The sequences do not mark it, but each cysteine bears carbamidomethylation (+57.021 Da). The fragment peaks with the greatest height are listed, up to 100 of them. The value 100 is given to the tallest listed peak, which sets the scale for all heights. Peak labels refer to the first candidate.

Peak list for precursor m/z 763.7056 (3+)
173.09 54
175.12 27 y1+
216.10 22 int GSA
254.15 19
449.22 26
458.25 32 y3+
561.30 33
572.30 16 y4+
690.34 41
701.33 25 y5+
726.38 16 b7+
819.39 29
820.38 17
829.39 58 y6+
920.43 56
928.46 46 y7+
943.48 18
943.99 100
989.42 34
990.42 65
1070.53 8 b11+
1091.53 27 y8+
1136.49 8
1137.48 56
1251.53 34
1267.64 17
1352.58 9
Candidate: ERGQAALGSAEQYVQENPWR
Confidence in the match: fairly confident, 90%
Organism: Pseudomonas putida
Likely co-fragmented peptide: GTLELNVHSSVEVTEESGELR, charge 3, m/z 762.38; its peaks: y5+ 561.30, y6+ 690.34, y7+ 819.39, y8+ 920.43

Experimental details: The analysed material came from Pseudomonas putida KT2440. Experimental condition: strain: PaW85 (KT2440 isogenic); material: whole cells; genotype: truA deletion; medium: M9 glucose + casamino acids; time: mid-log phase. The proteins underwent trypsin digestion. Measured on LTQ Orbitrap XL.